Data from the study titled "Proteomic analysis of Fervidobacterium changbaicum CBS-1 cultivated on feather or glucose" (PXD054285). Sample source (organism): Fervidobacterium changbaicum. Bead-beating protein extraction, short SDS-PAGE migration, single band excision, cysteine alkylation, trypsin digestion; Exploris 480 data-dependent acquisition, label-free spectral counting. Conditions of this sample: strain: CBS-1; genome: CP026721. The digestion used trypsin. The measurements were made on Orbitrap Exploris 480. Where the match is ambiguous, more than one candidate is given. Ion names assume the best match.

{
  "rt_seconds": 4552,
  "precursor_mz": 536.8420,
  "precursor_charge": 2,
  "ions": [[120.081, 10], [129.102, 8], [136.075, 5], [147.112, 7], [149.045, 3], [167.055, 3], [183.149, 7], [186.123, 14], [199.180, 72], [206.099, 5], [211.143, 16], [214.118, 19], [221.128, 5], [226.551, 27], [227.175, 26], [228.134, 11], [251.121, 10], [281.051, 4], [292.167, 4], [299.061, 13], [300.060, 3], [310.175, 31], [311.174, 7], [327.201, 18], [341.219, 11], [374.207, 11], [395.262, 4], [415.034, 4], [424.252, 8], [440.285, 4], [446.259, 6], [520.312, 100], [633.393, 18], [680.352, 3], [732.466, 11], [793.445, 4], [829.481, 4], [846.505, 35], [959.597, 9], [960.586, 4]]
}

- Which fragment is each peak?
  147.112 = y1 +K | 310.175 = y2 +Y | 520.312 = y4 +PI | 633.393 = y5 +I | 732.466 = y6 +V | 846.505 = y7 +N | 959.597 = y8 +L | 227.175 = b2 +IL | 341.219 = b3 +N | 440.285 = b4 +V | 129.102 = y1-H2O | 292.167 = y2-H2O | 829.481 = y7-NH3 | 199.180 = a2 | 183.149 = int(IP-CO) | 186.123 = int(NV-CO) | 211.143 = int(IP) | 214.118 = int(NV) | 228.134 = int(LN) | 327.201 = int(LNV) | 374.207 = int(PIY) | 424.252 = int(NVIP) | 136.075 = imm. Y

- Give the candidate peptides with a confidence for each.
  ILNVIPIYK 99%